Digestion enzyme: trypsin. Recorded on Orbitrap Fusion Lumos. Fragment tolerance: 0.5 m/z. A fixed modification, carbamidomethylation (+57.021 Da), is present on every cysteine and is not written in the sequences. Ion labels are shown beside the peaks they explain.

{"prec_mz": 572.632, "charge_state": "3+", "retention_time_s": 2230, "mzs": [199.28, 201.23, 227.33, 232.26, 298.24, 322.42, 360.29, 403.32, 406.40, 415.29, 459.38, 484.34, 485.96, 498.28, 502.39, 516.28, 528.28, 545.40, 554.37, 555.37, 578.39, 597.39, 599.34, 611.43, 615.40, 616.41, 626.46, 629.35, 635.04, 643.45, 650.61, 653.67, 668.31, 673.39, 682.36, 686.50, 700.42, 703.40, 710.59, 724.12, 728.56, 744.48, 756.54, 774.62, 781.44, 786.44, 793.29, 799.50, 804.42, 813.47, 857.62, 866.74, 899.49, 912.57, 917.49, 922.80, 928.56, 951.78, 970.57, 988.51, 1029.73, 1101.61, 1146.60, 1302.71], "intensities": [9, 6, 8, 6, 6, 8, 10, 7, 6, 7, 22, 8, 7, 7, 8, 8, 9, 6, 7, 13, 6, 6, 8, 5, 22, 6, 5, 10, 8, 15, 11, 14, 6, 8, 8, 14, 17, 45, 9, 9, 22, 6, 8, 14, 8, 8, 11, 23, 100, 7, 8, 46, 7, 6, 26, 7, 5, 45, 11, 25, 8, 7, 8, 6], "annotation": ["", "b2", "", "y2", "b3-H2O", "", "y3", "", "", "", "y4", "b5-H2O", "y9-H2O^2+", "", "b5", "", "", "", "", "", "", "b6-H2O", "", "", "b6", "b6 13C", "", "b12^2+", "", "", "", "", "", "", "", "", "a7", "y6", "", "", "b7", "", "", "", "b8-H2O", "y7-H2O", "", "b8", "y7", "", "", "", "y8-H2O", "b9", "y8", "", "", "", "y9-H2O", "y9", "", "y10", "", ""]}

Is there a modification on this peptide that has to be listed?
No, nothing to report.

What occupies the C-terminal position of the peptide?
Arginine (R).

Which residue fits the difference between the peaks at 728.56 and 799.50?
The step is 70.94; alanine (A) has residue mass 71.04 and matches it.

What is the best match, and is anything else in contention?
VTDADLLAITEDVQGR
Match confidence: very strong
Not ruled out: -

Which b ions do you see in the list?
b2, b5, b6, b7, b8, b9 and b12.

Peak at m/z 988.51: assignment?
m/z 988.51 = y9; the last 9 residues (AITEDVQGR), charge 1+.

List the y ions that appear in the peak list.
y2, y3, y4, y6, y7, y8, y9 and y10.